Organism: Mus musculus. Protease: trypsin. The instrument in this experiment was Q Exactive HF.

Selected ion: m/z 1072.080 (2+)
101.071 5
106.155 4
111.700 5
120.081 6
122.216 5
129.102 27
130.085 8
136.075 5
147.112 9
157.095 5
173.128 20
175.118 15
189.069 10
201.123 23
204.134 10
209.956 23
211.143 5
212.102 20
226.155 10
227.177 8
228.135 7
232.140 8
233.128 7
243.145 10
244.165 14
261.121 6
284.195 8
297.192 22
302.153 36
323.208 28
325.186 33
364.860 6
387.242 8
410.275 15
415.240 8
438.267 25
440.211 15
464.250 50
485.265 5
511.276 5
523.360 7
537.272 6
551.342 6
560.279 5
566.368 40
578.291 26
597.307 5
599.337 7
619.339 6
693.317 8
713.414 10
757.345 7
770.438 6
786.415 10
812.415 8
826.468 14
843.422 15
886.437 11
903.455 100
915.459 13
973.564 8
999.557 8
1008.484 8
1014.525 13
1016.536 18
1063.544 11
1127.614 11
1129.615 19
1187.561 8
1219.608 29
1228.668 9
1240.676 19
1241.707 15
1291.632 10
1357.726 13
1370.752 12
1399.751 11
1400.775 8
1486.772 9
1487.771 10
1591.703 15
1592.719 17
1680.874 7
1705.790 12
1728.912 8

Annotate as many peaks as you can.
147.112 (y1 +K), 204.134 (y2 +G), 464.250 (y4 +PY), 578.291 (y5 +N), 693.317 (y6 +D), 903.455 (y8 +PL), 1016.536 (y9 +L), 1129.615 (y10 +L), 1357.726 (y12 +EV), 1486.772 (y13 +E), 1728.912 (y15 +NK), 189.069 (b2 +MG), 302.153 (b3 +L), 415.240 (b4 +I), 786.415 (b7 +NKE), 915.459 (b8 +E), 1014.525 (b9 +V), 1127.614 (b10 +L), 129.102 (y1-H2O), 130.085 (y1-NH3), 886.437 (y8-NH3), 387.242 (a4), 284.195 (int(GLI)), 440.211 (int(PLDN)), 136.075 (immonium Y), 1487.771 (y13 isotope)

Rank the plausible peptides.
MGLINKEEVLLPLDNPYGK
Certainty: 99%

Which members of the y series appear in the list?
y1, y2, y4, y5, y6, y8, y9, y10, y12, y13 and y15.

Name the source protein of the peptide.
Uricase (Uox, P25688), residues 272 to 290.

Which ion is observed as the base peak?
Assignment for m/z 903.455: y8, i.e. the last 8 residues (PLDNPYGK), charge 1+.

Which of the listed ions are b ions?
b2, b3, b4, b7, b8, b9 and b10.